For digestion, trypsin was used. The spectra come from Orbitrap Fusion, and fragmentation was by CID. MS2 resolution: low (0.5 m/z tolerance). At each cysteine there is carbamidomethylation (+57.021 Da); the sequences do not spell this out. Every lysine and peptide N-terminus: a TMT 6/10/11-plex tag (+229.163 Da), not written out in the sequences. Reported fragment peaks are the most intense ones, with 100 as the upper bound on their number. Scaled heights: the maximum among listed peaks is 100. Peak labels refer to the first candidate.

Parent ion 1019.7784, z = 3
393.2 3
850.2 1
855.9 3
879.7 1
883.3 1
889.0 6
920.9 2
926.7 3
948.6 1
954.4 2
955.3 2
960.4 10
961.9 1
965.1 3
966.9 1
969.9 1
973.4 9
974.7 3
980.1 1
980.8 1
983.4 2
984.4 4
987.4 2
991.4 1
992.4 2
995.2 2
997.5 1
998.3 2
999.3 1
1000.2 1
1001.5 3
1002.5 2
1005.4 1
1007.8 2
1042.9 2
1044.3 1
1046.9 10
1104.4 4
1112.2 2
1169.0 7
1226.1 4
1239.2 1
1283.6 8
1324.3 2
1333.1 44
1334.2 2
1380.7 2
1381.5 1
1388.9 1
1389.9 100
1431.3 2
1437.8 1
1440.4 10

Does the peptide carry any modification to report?
No modification to report.

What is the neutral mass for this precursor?
Evaluating 3 × (m/z − 1.00728) gives 3056.313 Da.

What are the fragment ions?
393.2 → y3
973.4 → b12(2+)
1046.9 → b13(2+)
1104.4 → b14(2+)
1169.0 → b15(2+)
1226.1 → b16(2+)
1283.6 → b17(2+)
1333.1 → b18(2+)
1389.9 → b19(2+)
1440.4 → b20(2+)
1431.3 → b20-18(2+)

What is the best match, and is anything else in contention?
TCNCETEDYGEKFDENDVITC
Estimated confidence: 0.99